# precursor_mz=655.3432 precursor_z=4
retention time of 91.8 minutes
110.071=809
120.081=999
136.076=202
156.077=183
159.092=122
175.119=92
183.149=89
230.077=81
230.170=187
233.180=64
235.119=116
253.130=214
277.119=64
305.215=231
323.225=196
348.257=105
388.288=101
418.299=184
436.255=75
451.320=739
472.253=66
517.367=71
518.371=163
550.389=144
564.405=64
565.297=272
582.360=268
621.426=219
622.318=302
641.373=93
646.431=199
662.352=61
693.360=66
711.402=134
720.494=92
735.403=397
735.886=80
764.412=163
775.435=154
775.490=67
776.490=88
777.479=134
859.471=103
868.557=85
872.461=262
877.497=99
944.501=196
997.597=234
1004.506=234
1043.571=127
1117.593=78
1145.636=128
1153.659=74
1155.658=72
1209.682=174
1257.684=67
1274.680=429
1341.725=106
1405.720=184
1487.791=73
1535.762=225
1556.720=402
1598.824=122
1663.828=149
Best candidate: [TMTpro]-K[TMTpro]MEMEM[Oxidation]EQVFEMK[TMTpro]
Estimated probability: 0.85
Other contenders: [TMTpro]-K[TMTpro]MEM[Oxidation]EMEQVFEMK[TMTpro], probability 0.10
Modified residues: a TMTpro tag on the N-terminus, a TMTpro tag on K1, oxidation on M6 and a TMTpro tag on K13
Theoretical neutral mass: 2617.3446 Da
Bond coverage: 6 of 12
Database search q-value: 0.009
Residues the ladder does not order: K1-M2, M4-E5, M6-F10
Identified fragments (best match): imm F 120.081; cleaved tag 305.215; y1 451.320; y2 582.360; y3 711.402; b2 868.557; b3 997.597; b5 1257.684

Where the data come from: This sample is of Rattus norvegicus origin. Sample details: material: hippocampus; time: young adult (8 weeks old at start); tmt mix: ethanol gavage and water gavage rats; fraction: 4. Proteolytic enzyme: trypsin. The measurements were made on Q Exactive HF.